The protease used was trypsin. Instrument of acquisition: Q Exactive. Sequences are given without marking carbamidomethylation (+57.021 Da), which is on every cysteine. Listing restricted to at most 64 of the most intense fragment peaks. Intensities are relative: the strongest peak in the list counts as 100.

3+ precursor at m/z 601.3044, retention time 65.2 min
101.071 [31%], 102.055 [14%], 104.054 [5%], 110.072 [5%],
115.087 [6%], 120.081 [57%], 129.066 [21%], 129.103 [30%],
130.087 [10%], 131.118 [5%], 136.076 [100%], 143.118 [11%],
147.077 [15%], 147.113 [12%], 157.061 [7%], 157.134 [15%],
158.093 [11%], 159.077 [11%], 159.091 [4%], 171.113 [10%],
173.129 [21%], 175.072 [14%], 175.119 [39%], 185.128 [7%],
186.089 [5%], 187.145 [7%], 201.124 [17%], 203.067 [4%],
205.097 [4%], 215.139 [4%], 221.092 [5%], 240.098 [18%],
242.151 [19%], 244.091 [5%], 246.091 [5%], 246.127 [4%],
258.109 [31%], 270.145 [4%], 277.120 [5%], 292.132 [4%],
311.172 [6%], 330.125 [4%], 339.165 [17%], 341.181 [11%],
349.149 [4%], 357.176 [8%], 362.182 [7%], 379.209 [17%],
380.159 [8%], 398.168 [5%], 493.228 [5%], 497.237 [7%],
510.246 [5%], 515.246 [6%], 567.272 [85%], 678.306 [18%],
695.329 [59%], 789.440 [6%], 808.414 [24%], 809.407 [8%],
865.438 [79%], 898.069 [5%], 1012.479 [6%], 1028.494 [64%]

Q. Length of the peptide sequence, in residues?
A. Peptide length = 17 residues.

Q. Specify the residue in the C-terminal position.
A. The residue is arginine (R).

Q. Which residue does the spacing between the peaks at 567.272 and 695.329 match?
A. The match is glutamine (Q): gap 128.057, residue mass 128.059.

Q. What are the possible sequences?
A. SSTVSALQYGLQGMGFR
Estimated confidence: near certain
Other possibilities: n/a

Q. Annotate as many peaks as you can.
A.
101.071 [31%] Q immonium, 102.055 [14%] none, 104.054 [5%] M immonium, 110.072 [5%] none,
115.087 [6%] none, 120.081 [57%] F immonium, 129.066 [21%] none, 129.103 [30%] none,
130.087 [10%] none, 131.118 [5%] none, 136.076 [100%] Y immonium, 143.118 [11%] GL-CO internal,
147.077 [15%] a2, 147.113 [12%] none, 157.061 [7%] b2-H2O, 157.134 [15%] AL-CO internal,
158.093 [11%] y1-NH3, 159.077 [11%] SA internal, 159.091 [4%] none, 171.113 [10%] GL internal,
173.129 [21%] TV-CO internal, 175.072 [14%] b2, 175.119 [39%] y1, 185.128 [7%] AL internal,
186.089 [5%] QG internal, 187.145 [7%] none, 201.124 [17%] TV internal, 203.067 [4%] none,
205.097 [4%] GF internal, 215.139 [4%] none, 221.092 [5%] YG internal, 240.098 [18%] none,
242.151 [19%] LQ internal, 244.091 [5%] none, 246.091 [5%] GMG internal, 246.127 [4%] none,
258.109 [31%] b3-H2O, 270.145 [4%] none, 277.120 [5%] none, 292.132 [4%] QY internal,
311.172 [6%] none, 330.125 [4%] none, 339.165 [17%] none, 341.181 [11%] none,
349.149 [4%] QYG internal, 357.176 [8%] b4-H2O, 362.182 [7%] y3-NH3, 379.209 [17%] y3,
380.159 [8%] none, 398.168 [5%] none, 493.228 [5%] y4-NH3, 497.237 [7%] none,
510.246 [5%] y4, 515.246 [6%] b6-H2O, 567.272 [85%] y5, 678.306 [18%] y6-NH3,
695.329 [59%] y6, 789.440 [6%] none, 808.414 [24%] y7, 809.407 [8%] none,
865.438 [79%] y8, 898.069 [5%] none, 1012.479 [6%] none, 1028.494 [64%] y9

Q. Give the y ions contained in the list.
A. y1, y3, y4, y5, y6, y7, y8 and y9.

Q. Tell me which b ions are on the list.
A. b2.

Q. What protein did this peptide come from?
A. UDP-N-acetylmuramoylalanine--D-glutamate ligase (murD, A0AAE6IUK7, Treponema phagedenis), residues 125 to 141.